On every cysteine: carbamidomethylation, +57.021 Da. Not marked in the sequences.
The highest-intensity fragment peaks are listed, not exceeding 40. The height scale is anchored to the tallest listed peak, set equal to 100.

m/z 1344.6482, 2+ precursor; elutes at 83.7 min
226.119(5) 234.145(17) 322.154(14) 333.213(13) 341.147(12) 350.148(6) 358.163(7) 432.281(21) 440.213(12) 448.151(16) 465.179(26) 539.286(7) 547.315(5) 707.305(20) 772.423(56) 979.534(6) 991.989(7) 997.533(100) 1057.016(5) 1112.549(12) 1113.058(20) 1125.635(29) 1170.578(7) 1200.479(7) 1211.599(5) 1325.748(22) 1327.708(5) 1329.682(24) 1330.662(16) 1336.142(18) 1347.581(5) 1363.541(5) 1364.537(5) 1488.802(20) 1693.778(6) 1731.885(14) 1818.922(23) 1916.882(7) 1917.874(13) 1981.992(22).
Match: WYDLEYSNEYSLKPQPQDVVSK
Certainty: high
Modifications: none
Elemental formula: C123H178N28O40
Calculated monoisotopic mass: 2687.2755 Da
Error: +2.4 ppm
Bond coverage: 14 of 21
From protein: CCAAT/enhancer-binding protein zeta (CEBPZ, Q03701)
Position in protein: 183-204
Organism: Homo sapiens
Measured neutral mass: 2687.282 Da
Annotation:
  226.119 int PQ
  234.145 y2
  322.154 a2
  333.213 y3
  341.147 int PQD
  350.148 b2
  358.163 int DLE
  432.281 y4
  440.213 int PQDV
  465.179 b3
  539.286 int PQDVV
  547.315 y5
  707.305 b5
  772.423 y7
  979.534 y9-H2O
  997.533 y9
  1112.549 y19 2+
  1113.058 y19 2+ isotope
  1125.635 y10
  1200.479 b9
  1325.748 y12
  1336.142 prec-NH3 2+
  1363.541 b10
  1364.537 b10 isotope
  1488.802 y13
  1731.885 y15
  1818.922 y16
  1916.882 b15
  1917.874 b15 isotope
  1981.992 y17

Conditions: The sample is from Homo sapiens. Proteolysis: trypsin. Fragmentation | HCD.